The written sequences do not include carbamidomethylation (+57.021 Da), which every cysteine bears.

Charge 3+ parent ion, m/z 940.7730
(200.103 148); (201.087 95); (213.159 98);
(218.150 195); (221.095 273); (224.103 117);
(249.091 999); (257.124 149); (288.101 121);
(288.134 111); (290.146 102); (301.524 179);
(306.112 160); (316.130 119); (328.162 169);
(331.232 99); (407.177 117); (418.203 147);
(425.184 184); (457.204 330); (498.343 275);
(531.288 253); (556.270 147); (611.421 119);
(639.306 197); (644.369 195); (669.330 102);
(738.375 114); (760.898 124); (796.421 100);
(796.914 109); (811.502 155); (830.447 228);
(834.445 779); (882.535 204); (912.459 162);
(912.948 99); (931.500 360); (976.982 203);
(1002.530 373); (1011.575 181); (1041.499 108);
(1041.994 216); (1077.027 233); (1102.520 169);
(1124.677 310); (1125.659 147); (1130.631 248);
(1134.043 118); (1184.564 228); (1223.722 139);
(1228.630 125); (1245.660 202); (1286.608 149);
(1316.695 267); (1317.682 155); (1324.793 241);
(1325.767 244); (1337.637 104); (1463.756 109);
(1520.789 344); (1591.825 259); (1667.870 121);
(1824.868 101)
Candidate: M(ox)TGFTNAEETMAGFADKATWLLQDR
Probability correct: 99%
Modified residues: oxidation on M1
Elemental formula: C122H186N32O41S2
Mass error: +2.7 ppm
Matched intensity: 53%
Backbone bonds with an ion: 21 of 24
Neutral mass: 2819.297 Da
Residues the ladder does not order: M1-T2, T10-M11, D24-R25
Peak assignments: 290.146 (y2 +DR), 418.203 (y3 +Q), 531.288 (y4 +L), 644.369 (y5 +L), 830.447 (y6 +W), 931.500 (y7 +T), 1002.530 (y8 +A), 1130.631 (y9 +K), 1245.660 (y10 +D), 1316.695 (y11 +A), 1463.756 (y12 +F), 1520.789 (y13 +G), 760.898 (y13++), 1591.825 (y14 +A), 796.421 (y14++), 912.459 (y16++ +TM), 976.982 (y17++ +E), 1041.499 (y18++ +E), 1077.027 (y19++ +A), 1134.043 (y20++ +N), 1184.564 (y21++ +T), 1286.608 (y23++ +GF), 249.091 (b2 +M(ox)T), 306.112 (b3 +G), 1228.630 (y10-NH3), 288.101 (b3-H2O), 221.095 (a2), 201.087 (int(AE)), 288.134 (int(TW)), 407.177 (int(MAGF)), 1041.994 (y18++ isotope)

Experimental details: The sample is from Streptomyces peucetius subsp. caesius. Digested with trypsin. Fragmentation was carried out by HCD, with Q Exactive HF as the instrument.